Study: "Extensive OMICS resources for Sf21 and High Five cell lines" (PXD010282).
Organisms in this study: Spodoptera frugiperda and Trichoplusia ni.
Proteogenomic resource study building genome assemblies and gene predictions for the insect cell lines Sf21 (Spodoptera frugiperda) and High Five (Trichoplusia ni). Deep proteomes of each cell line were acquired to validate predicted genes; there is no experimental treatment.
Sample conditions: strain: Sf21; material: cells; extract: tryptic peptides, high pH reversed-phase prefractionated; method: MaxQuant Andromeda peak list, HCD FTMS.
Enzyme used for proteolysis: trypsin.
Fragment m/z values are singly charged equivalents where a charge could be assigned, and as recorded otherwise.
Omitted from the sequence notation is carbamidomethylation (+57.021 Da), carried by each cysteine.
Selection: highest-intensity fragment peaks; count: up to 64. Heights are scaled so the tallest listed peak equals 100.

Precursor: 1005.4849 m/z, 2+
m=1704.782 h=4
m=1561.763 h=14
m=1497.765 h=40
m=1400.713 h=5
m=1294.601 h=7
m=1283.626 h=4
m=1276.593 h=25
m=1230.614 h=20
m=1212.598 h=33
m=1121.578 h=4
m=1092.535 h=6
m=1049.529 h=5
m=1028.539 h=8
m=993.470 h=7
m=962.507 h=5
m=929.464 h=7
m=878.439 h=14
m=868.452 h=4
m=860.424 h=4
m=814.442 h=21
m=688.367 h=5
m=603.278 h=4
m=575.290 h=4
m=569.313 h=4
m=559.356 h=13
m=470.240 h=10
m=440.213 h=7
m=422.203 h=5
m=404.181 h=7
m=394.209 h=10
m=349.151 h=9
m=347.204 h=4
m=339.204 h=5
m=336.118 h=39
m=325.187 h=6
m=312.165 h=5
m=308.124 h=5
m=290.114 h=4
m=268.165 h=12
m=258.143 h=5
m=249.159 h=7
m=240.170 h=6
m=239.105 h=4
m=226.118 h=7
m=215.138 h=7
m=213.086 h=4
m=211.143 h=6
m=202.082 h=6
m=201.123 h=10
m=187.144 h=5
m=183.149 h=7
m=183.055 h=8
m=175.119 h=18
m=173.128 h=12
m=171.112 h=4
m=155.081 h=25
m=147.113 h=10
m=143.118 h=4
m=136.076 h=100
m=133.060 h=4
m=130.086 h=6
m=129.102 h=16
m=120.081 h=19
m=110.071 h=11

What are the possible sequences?
GDYIPGIW[Oxidation]VDGM[Oxidation]DVLATR 90%

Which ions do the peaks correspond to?
m/z 175.119: y1
m/z 347.204: y3
m/z 559.356: y5
m/z 878.439: y8
m/z 993.470: y9
m/z 1092.535: y10
m/z 1294.601: y11
m/z 1561.763: y14
m/z 336.118: b3
m/z 603.278: b6
m/z 814.442: y8-CH4SO
m/z 860.424: y8-H2O
m/z 929.464: y9-CH4SO
m/z 1028.539: y10-CH4SO
m/z 1230.614: y11-CH4SO
m/z 1276.593: y11-H2O
m/z 1400.713: y13-CH4SO
m/z 1497.765: y14-CH4SO
m/z 308.124: a3
m/z 268.165: IPG internal
m/z 470.240: PGIW[Oxidation] internal
m/z 136.076: Y immonium

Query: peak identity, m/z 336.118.
The peak at m/z 336.118 belongs to b3, i.e. the first 3 residues (GDY), charge 1+.

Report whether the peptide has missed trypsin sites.
No missed cleavages.

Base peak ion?
m/z 136.076 is labelled Y immonium, which refers to the immonium ion of tyrosine.